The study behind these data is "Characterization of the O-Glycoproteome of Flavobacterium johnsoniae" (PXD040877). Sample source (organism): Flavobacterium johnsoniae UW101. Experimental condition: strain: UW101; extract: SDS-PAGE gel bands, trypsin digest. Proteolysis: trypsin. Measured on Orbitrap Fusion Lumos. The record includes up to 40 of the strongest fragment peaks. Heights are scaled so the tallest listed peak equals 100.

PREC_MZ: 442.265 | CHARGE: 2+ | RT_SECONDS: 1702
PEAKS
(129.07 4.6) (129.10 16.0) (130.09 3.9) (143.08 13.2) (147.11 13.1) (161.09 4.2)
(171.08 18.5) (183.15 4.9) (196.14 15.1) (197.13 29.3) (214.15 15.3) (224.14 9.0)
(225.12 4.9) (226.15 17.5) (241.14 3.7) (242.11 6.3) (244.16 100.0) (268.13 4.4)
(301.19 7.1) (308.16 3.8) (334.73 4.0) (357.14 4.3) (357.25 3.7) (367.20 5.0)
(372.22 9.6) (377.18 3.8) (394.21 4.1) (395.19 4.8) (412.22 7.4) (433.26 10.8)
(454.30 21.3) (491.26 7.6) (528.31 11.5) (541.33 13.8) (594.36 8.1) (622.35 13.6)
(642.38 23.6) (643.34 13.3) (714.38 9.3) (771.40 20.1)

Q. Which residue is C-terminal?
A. Lysine, i.e. K.

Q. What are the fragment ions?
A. 244.16: y2+, 642.38: y6+, 454.30: y4+, 226.15: y2-H2O+, 129.10: y1-H2O+, 214.15: a2+, 541.33: y5+, 622.35: b6-H2O+, 147.11: y1+, 433.26: parent-H2O++, 224.14: b2-H2O+, 412.22: b4-H2O+, 225.12: b2-NH3+, 130.09: y1-NH3+, 357.25: y3+

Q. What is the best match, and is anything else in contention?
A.
1) QLTSPLPK | high

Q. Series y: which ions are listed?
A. y1, y2, y3, y4, y5 and y6.